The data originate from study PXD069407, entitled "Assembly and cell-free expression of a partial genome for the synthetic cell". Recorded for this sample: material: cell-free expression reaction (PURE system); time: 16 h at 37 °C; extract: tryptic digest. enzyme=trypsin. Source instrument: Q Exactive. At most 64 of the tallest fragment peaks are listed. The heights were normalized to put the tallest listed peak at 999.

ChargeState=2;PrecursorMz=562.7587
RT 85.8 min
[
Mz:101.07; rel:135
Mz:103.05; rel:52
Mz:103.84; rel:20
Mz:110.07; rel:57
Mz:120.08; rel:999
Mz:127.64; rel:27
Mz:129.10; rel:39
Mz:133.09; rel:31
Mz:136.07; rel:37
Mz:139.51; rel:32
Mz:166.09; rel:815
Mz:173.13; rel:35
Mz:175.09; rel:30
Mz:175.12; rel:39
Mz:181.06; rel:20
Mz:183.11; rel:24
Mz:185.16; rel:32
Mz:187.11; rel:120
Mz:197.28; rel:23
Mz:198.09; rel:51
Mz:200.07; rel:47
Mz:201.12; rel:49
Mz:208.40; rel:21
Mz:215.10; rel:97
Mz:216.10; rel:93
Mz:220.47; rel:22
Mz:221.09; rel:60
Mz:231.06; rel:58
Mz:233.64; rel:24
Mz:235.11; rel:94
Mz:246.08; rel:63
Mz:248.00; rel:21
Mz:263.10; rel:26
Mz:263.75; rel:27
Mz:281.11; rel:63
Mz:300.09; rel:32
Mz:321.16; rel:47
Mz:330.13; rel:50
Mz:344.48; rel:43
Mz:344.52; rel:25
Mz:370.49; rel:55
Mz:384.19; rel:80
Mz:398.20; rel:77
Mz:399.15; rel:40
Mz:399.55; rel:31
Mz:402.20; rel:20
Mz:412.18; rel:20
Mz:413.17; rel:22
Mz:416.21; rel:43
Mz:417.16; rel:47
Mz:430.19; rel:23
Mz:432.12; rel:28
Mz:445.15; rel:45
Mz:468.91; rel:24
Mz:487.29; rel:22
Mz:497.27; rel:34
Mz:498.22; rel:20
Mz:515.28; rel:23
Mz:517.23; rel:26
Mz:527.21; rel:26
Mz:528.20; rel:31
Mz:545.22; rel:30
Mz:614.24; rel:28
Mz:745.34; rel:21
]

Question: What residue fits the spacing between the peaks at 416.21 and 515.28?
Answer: gap=99.07; residue=valine (V); residue mass=99.07

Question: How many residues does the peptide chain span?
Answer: The peptide has 10 residues.

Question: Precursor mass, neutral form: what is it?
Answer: Applying (m/z − 1.00728) × 2 yields 1123.503 Da.

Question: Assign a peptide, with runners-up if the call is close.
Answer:
1. ISQSVDDVDF [99%]

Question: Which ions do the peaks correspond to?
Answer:
* 166.09 = y1
* 281.11 = y2
* 201.12 = b2
* 416.21 = b4
* 515.28 = b5
* 745.34 = b7
* 263.10 = y2-H2O
* 183.11 = b2-H2O
* 398.20 = b4-H2O
* 497.27 = b5-H2O
* 173.13 = a2
* 487.29 = a5
* 187.11 = internal SV
* 198.09 = internal SQ-H2O
* 215.10 = internal VD
* 216.10 = internal SQ
* 231.06 = internal DD
* 330.13 = internal VDD
* 402.20 = internal SQSV
* 417.16 = internal SVDD
* 430.19 = internal QSVD
* 445.15 = internal DDVD
* 101.07 = imm Q
* 120.08 = imm F

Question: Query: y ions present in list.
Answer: y1 and y2.

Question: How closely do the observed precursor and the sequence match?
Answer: Taking 562.7589 as the calculated m/z, the error equals -0.4 ppm.